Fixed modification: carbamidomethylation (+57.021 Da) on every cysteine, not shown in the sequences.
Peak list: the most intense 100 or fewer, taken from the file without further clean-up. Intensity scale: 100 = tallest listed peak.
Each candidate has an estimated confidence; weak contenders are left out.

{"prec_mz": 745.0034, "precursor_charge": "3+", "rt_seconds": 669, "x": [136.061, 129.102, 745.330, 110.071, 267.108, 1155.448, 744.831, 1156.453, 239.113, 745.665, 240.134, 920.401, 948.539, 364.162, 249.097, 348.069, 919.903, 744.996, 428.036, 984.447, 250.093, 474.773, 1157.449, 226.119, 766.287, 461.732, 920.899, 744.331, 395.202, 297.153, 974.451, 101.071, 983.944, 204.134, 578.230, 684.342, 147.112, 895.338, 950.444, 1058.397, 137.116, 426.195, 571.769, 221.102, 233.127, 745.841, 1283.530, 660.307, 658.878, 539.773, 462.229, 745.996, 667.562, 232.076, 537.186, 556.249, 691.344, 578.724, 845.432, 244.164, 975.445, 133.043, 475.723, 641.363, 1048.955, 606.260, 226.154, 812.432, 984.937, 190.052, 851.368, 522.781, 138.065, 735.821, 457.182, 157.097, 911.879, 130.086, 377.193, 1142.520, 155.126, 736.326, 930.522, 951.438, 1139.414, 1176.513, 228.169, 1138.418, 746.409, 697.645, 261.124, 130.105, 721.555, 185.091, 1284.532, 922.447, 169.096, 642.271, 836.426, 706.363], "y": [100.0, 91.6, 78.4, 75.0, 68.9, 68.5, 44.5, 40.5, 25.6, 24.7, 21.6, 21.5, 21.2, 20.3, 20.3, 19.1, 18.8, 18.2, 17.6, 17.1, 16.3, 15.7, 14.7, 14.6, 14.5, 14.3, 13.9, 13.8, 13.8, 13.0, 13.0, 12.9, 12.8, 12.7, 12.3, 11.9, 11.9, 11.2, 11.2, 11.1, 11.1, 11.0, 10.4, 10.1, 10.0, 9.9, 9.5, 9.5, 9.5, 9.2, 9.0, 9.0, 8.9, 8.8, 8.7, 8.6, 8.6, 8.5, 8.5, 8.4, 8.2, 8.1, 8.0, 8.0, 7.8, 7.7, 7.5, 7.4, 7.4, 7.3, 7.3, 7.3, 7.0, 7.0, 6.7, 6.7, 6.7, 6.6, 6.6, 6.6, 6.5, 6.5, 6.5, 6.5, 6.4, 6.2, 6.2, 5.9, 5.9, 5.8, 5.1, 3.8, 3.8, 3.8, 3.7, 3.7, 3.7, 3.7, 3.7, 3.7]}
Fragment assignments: 129.102 = y1-H2O | 110.071 = H immonium | 267.108 = b2 | 1155.448 = y9 | 1156.453 = y9 M+1 | 239.113 = a2 | 920.401 = y15 2+ M+1 | 364.162 = y3 | 249.097 = b2-H2O | 919.903 = y15 2+ | 744.996 = precursor 3+ | 984.447 = y16 2+ M+1 | 1157.449 = y9 M+2 | 226.119 = int PQ | 766.287 = y6 | 920.899 = y15 2+ M+2 | 395.202 = b3 | 297.153 = int PQA | 101.071 = Q immonium | 983.944 = y16 2+ | 204.134 = y2 | 578.230 = y9 2+ | 684.342 = int PQACVK | 147.112 = y1 | 895.338 = y7 | 950.444 = b8 | 1058.397 = y8 | 426.195 = b7 2+ | 233.127 = int PY-CO | 1283.530 = y10 | 539.773 = b9 2+ | 556.249 = int PQACV | 691.344 = b6 | 133.043 = C(cam) immonium | 475.723 = b8 2+ | 606.260 = y5 | 226.154 = int KP | 851.368 = b7 | 457.182 = int PQAC | 130.086 = y1-NH3 | 377.193 = b3-H2O | 1139.414 = y9-NH3 M+1 | 228.169 = int VK | 1138.418 = y9-NH3 | 261.124 = int PY | 130.105 = y1-H2O M+1 | 1284.532 = y10 M+1 | 922.447 = a8 | 642.271 = y10 2+
Best match: HEKPQACVKPYECNQCGK
Estimated confidence: 99%
Elemental formula: C92H145N29O30S3 | Calculated mass: 2231.9874 Da | Cleavages seen: 13 of 17 | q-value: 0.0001 | Source protein: Zinc finger protein 37 homolog (ZFP37, Q9Y6Q3) | Measured neutral mass: 2231.988 Da | Order not fixed by the main ion series: H1-E2, P4-A6, N14-Q15

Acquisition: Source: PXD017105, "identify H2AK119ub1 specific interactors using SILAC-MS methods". This one is from Homo sapiens. Sample details: strain: HEK293T; material: nuclear extract pull-down; extract: mononucleosome pull-down, in-gel digest; bait: H2AK119ub1 mononucleosome and unmodified H2A mononucleosome mixed. The digesting enzyme was trypsin. Setup: Q Exactive, HCD.